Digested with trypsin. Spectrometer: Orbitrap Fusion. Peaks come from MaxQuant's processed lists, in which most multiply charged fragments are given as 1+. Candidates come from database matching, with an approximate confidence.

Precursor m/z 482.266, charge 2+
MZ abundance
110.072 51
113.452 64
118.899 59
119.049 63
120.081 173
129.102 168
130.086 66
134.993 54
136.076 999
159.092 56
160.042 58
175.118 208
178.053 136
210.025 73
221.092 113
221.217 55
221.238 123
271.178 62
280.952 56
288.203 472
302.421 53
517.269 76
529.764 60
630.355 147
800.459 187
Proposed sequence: YGLLNDIR, firm
Theoretical neutral mass: 962.5185 Da | Matched intensity: 62% | Bond coverage: 6 of 7 | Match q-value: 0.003 | Neutral mass: 962.517 Da | Order not fixed by the main ion series: N5-D6
Matched peaks:
136.076: Imm-Y
288.203: y2
175.118: y1
800.459: y7
630.355: y5
221.092: b2
517.269: y4
271.178: y2-NH3